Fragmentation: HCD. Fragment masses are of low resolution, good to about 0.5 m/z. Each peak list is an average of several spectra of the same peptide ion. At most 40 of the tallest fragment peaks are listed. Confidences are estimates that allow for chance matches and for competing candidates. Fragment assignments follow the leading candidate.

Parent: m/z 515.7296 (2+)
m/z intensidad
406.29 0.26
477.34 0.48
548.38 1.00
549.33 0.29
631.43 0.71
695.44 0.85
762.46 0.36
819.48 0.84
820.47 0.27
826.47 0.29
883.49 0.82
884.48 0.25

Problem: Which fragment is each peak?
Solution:
* 548.38 = y5
* 695.44 = y6
* 883.49 = y8
* 477.34 = y4
* 826.47 = y7
* 549.33 = y5 iso1
* 406.29 = y3
* 884.48 = b8

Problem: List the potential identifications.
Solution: FGMM[+15.9949]AAQMK (0.95)

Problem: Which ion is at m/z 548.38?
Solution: Ion y5 is the peak at m/z 548.38: the last 5 residues (AAQMK), charge 1+.

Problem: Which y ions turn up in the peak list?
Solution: y3, y4, y5, y6, y7 and y8.